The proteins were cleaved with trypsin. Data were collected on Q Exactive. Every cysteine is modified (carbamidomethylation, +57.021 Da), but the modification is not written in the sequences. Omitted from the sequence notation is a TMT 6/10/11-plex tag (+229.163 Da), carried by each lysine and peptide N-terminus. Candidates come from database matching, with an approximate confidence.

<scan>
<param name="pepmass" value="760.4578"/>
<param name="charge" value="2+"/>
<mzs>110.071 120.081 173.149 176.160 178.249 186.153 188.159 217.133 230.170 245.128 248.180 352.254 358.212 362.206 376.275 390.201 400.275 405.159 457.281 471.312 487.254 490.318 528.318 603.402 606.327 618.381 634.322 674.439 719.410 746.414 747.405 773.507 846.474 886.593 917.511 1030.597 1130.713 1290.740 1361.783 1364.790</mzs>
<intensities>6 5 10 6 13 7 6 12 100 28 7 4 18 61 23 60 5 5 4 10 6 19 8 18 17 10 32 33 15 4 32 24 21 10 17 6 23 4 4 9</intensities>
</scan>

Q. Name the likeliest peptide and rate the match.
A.
#1 CPFIVALNK (0.99)

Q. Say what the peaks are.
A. 230.170 (cleaved tag), 362.206 (a1), 390.201 (b1), 674.439 (y4), 634.322 (b3), 747.405 (b4), 245.128 (internal PF), 773.507 (y5), 1130.713 (y8), 376.275 (y1), 846.474 (b5), 490.318 (y2), 603.402 (y3), 358.212 (internal PFI), 917.511 (b6), 606.327 (a3), 719.410 (a4), 217.133 (internal PF-CO), 886.593 (y6), 528.318 (internal PFIVA), 487.254 (b2), 1030.597 (b7), 120.081 (immonium F), 457.281 (internal PFIV)

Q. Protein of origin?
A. Eukaryotic translation initiation factor 5B (EIF5B, O60841), residues 749 to 757.

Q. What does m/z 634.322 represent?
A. m/z 634.322 corresponds to b3, i.e. the first 3 residues (CPF), charge 1+.

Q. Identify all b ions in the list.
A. b1, b2, b3, b4, b5, b6 and b7.

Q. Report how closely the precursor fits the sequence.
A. The error is +0.8 ppm, given a calculated m/z of 760.4572.